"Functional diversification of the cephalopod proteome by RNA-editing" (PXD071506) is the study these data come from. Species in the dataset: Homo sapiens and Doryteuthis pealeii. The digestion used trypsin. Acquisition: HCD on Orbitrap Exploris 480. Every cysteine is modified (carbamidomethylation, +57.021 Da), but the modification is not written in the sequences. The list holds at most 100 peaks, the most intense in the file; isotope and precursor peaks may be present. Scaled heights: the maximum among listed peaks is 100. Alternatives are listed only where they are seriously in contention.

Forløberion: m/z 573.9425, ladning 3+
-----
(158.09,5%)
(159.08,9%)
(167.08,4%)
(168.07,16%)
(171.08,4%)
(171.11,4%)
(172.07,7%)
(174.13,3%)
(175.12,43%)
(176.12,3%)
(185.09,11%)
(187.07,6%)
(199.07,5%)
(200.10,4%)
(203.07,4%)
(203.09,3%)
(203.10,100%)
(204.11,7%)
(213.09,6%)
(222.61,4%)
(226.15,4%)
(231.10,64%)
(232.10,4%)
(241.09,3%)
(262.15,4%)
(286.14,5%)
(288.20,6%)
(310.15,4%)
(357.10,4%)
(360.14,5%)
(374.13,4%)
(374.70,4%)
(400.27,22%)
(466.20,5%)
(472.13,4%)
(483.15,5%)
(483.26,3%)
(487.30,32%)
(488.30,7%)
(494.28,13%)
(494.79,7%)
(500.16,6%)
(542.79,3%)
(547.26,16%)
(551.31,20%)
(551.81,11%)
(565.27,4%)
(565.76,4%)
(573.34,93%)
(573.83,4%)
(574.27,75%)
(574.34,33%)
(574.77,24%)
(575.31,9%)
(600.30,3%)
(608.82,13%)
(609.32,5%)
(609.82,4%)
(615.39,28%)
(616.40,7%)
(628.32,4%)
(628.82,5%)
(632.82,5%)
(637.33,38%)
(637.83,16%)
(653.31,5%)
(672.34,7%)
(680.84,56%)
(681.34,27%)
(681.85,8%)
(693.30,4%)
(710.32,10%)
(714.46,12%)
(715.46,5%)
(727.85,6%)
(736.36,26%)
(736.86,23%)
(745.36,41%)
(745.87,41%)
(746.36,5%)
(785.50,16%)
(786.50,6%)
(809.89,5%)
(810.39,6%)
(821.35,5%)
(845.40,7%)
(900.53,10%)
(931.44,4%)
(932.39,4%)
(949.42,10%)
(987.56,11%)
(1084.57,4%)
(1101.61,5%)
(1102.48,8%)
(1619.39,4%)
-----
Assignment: TEESGN[+0.9840]NSDAVKSPKR - near certain
Modified residues: deamidation on N6; Error: -0.8 ppm; Intensity explained: 65%; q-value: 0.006; Neutral mass: 1718.806 Da; Order not shown by the fragments: P14-K15
What each peak is: 158.09: y1-NH3, 159.08: internal DA-CO, 167.08: internal SP-H2O, 171.11: internal AV, 175.12: y1, 176.12: y1 isotope, 185.09: internal SP, 187.07: internal DA, 203.07: internal SD, 203.10: a2, 204.11: a2 isotope, 213.09: b2-H2O, 226.15: internal PK, 231.10: b2, 232.10: b2 isotope, 286.14: internal DAV, 360.14: b3, 374.13: internal SGN[+0.9840]N, 400.27: y3, 487.30: y4, 488.30: y4 isotope, 494.28: y9 2+, 494.79: y9 2+ isotope, 542.79: y10-NH3 2+, 551.31: y10 2+, 551.81: y10 2+ isotope, 600.30: y11-NH3 2+, 608.82: y11 2+, 609.32: y11 2+ isotope, 609.82: y11 2+ 2nd isotope, 615.39: y5, 616.40: y5 isotope, 628.32: y12-H2O 2+, 628.82: y12-H2O 2+ isotope, 637.33: y12 2+, 637.83: y12 2+ isotope, 680.84: y13 2+, 681.34: y13 2+ isotope, 681.85: y13 2+ 2nd isotope, 714.46: y6, 715.46: y6 isotope, 736.36: y14-H2O 2+, 736.86: y14-H2O 2+ isotope, 745.36: y14 2+, 745.87: y14 2+ isotope, 785.50: y7, 786.50: y7 isotope, 809.89: y15 2+, 810.39: y15 2+ isotope, 900.53: y8, 987.56: y9, 1084.57: y10-NH3, 1101.61: y10